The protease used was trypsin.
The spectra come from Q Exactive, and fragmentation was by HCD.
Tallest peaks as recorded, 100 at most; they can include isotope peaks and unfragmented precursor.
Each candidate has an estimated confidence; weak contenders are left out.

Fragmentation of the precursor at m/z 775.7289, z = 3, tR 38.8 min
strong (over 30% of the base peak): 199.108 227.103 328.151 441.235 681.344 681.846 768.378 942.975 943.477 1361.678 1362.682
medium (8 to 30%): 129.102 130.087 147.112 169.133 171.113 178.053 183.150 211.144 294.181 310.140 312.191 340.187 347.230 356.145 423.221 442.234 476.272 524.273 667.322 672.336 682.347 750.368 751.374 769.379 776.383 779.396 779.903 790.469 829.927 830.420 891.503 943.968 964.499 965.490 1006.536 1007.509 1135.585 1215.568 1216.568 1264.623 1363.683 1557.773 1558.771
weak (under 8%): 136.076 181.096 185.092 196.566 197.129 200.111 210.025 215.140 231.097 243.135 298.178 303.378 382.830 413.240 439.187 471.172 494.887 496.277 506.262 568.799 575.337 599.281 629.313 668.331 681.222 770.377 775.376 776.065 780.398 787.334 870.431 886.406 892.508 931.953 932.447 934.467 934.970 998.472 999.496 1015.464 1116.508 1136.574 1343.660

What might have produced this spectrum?
TPIEPETPVPEEDTSKVETVK
P(correct): 0.95
Lower-ranked matches: nothing close

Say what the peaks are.
y12²⁺ 681.344, y12 1361.678, y12²⁺ 13C 681.846, y12 13C 1362.682, internal-PET 328.151, b4 441.235, b7 768.378, internal-EP 227.103, y17²⁺ 942.975, y17²⁺ 13C 943.477, b2 199.108, b7-H2O 750.368, a2 171.113, b3 312.191, internal-PETPV 524.273, y10 1135.585, internal-PI-CO 183.150, b9 964.499, y12 13C2 1363.683, y12²⁺ 13C2 682.347, internal-PIE 340.187, internal-PI 211.144, y8 891.503, y14²⁺ 779.396, y1-H2O 129.102, b6 667.322, y9 1006.536, y1 147.112, y15²⁺ 829.927, internal-PV-CO 169.133, b7 13C 769.379, y12-H2O²⁺ 672.336, b7-H2O 13C 751.374, b3-H2O 294.181, y3 347.230, b4 13C 442.234, y7 790.469, b4-H2O 423.221, y11 1264.623, y1-NH3 130.087, y18²⁺ 1007.509, y4 476.272, internal-EPE 356.145, y14²⁺ 13C 779.903, internal-PET-H2O 310.140, internal-ET 231.097, a4 413.240, y12-H2O 1343.660, internal-PEED 471.172, internal-IE-CO 215.140, y8 13C 892.508, internal-TPV 298.178, y17-NH3²⁺ 13C 934.970, b6 13C 668.331, y14²⁺ 13C2 780.398, b7 13C2 770.377, y5 575.337, internal-PV 197.129, y17-NH3²⁺ 934.467, b2-H2O 181.096, b2 13C 200.111, internal-IE 243.135

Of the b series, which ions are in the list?
b2, b3, b4, b6, b7 and b9.

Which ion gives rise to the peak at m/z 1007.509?
The m/z 1007.509 peak is y18²⁺, meaning the last 18 residues (EPETPVPEEDTSKVETVK), charge 2+.

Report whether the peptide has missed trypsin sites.
Missed after K16; count 1.